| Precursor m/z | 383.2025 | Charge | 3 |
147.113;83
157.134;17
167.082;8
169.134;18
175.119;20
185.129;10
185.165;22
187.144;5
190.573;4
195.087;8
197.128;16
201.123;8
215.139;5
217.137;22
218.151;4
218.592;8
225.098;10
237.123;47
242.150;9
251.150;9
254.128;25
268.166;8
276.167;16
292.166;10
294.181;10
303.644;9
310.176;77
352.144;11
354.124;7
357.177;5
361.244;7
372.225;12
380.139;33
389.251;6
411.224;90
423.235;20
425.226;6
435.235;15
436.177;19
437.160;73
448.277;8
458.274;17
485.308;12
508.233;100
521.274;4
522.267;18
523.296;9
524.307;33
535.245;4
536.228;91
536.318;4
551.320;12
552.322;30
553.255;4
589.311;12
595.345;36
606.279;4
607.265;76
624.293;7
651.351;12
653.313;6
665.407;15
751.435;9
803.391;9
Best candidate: QMHGVAITYK
Certainty: very high, 99%
PTMs: none | Chemical formula: C51H82N14O14S | Calculated monoisotopic mass: 1146.5856 Da | Explained intensity: 56% | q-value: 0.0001 | Protein match: Interferon-induced, double-stranded RNA-activated protein kinase (Eif2ak2, Q03963) | Location: 18-27 | Precursor neutral mass: 1146.586 Da
Peak assignments:
147.113;83 (y1)
157.134;17 (int. AI-CO)
167.082;8 (?)
169.134;18 (?)
175.119;20 (?)
185.129;10 (int. AI)
185.165;22 (?)
187.144;5 (int. IT-CO)
190.573;4 (b3-NH3++)
195.087;8 (int. HG)
197.128;16 (int. IT-H2O)
201.123;8 (?)
215.139;5 (int. IT)
217.137;22 (?)
218.151;4 (?)
218.592;8 (b4-H2O++)
225.098;10 (?)
237.123;47 (?)
242.150;9 (?)
251.150;9 (y7+++)
254.128;25 (?)
268.166;8 (?)
276.167;16 (?)
292.166;10 (y2-H2O)
294.181;10 (?)
303.644;9 (b6-H2O++)
310.176;77 (y2)
352.144;11 (?)
354.124;7 (?)
357.177;5 (?)
361.244;7 (?)
372.225;12 (?)
380.139;33 (b3-NH3)
389.251;6 (?)
411.224;90 (y3)
423.235;20 (?)
425.226;6 (?)
435.235;15 (?)
436.177;19 (b4-H2O)
437.160;73 (b4-NH3)
448.277;8 (?)
458.274;17 (?)
485.308;12 (?)
508.233;100 (?)
521.274;4 (?)
522.267;18 (?)
523.296;9 (?)
524.307;33 (y4)
535.245;4 (b5-H2O)
536.228;91 (b5-NH3)
536.318;4 (?)
551.320;12 (?)
552.322;30 (?)
553.255;4 (b5)
589.311;12 (?)
595.345;36 (y5)
606.279;4 (b6-H2O)
607.265;76 (b6-NH3)
624.293;7 (b6)
651.351;12 (?)
653.313;6 (?)
665.407;15 (?)
751.435;9 (y7)
803.391;9 (?)

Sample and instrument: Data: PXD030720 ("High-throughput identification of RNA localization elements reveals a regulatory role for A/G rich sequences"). The biological source of the sample is Mus musculus. Experimental condition: material: RNA pull-down eluate from differentiated neuronal cell lysate; extract: desthiobiotinylated RNA affinity purification. Protease: trypsin. Source instrument: Q Exactive HF. Multiply charged fragments may be listed at their singly charged m/z, since the data were charge-deconvoluted.